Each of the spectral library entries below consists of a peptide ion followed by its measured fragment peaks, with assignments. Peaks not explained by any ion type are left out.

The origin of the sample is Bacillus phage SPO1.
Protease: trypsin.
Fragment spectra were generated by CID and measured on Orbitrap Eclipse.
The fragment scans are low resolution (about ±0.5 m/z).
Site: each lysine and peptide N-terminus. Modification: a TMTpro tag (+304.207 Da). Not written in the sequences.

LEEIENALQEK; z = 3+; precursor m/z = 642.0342
BEGIN PEAKS
> mass:411.27 I:123 annotation:y4²⁺
> mass:451.15 I:576 annotation:y1
> mass:452.21 I:58 annotation:y1 isotope
> mass:516.54 I:83 annotation:b6²⁺
> mass:552.26 I:999 annotation:b7²⁺
> mass:580.09 I:520 annotation:y2
> mass:581.13 I:106 annotation:y2 isotope
> mass:608.79 I:962 annotation:b8²⁺
> mass:672.71 I:229 annotation:b9²⁺
> mass:691.09 I:94 annotation:y3-NH3
> mass:708.32 I:348 annotation:y3
> mass:737.27 I:896 annotation:b10²⁺
> mass:1103.17 I:90 annotation:b7
> mass:1216.48 I:73 annotation:b8
> mass:1217.29 I:54 annotation:b8 isotope
END PEAKS
Certainty: 0.99